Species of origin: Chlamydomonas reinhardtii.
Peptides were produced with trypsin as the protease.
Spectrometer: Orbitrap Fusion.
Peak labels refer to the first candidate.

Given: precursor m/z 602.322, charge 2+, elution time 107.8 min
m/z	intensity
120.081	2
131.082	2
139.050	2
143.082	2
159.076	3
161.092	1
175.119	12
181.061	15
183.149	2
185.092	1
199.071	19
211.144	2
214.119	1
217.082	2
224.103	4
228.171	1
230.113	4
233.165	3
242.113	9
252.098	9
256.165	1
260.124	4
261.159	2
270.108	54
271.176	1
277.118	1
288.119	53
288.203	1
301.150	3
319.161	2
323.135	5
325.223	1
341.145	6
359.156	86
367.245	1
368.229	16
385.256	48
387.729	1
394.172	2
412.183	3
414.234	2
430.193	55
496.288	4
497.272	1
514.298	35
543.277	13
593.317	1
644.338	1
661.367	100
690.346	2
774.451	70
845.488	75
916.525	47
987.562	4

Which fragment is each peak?
175.119 is y1 | 288.203 is y2 | 385.256 is y3 | 514.298 is y4 | 661.367 is y5 | 774.451 is y6 | 387.729 is y6++ | 845.488 is y7 | 916.525 is y8 | 987.562 is y9 | 217.082 is b2 | 288.119 is b3 | 359.156 is b4 | 430.193 is b5 | 543.277 is b6 | 690.346 is b7 | 271.176 is y2-NH3 | 367.245 is y3-H2O | 368.229 is y3-NH3 | 496.288 is y4-H2O | 497.272 is y4-NH3 | 644.338 is y5-NH3 | 199.071 is b2-H2O | 270.108 is b3-H2O | 341.145 is b4-H2O | 412.183 is b5-H2O | 260.124 is a3 | 593.317 is precursor-H2O++ | 131.082 is internal SA-CO | 143.082 is internal AA | 159.076 is internal SA | 183.149 is internal PL-CO | 211.144 is internal PL | 214.119 is internal AAA | 230.113 is internal SAA | 233.165 is internal LF-CO | 256.165 is internal AAL | 261.159 is internal LF | 277.118 is internal FE | 301.150 is internal SAAA | 120.081 is imm. F

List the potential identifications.
(+42.01)-SSAAALFEPLR (99%)